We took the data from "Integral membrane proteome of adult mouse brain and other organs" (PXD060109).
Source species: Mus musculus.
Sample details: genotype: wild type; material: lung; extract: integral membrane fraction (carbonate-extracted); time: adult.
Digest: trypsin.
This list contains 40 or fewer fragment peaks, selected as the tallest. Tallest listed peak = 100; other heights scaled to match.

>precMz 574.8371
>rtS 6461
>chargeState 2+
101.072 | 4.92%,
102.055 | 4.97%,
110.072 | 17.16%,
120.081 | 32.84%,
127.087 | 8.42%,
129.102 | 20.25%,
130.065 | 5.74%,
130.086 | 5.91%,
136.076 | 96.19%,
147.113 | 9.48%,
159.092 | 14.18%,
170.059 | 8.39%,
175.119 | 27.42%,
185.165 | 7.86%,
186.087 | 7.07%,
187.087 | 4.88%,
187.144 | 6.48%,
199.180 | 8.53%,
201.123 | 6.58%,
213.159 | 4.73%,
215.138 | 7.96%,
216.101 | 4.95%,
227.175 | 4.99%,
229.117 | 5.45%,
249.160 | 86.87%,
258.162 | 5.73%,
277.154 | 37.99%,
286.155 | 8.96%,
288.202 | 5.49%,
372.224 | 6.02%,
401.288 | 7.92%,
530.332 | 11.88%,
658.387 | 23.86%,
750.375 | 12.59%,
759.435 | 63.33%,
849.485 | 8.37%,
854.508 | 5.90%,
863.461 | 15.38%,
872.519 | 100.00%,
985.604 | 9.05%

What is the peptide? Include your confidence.
1. YLLTQELLR (0.99)

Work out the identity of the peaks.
{"Imm-Q": 101.072, "Imm-E": 102.055, "Imm-Y": 136.076, "y1": 175.119, "int. LT-28": 187.144, "int. LL-28": 199.180, "int. LT": 215.138, "int. LL": 227.175, "a2": 249.160, "b2": 277.154, "y2": 288.202, "b3-18": 372.224, "y3": 401.288, "y4": 530.332, "y5": 658.387, "y6": 759.435, "y7-18": 854.508, "y7": 872.519, "y8": 985.604}

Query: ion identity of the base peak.
mz=872.519; ion=y7; description=the last 7 residues (LTQELLR), charge 1+

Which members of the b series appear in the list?
b2.

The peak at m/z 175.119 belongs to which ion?
Peak m/z 175.119 -> y1: the last residue (R), charge 1+.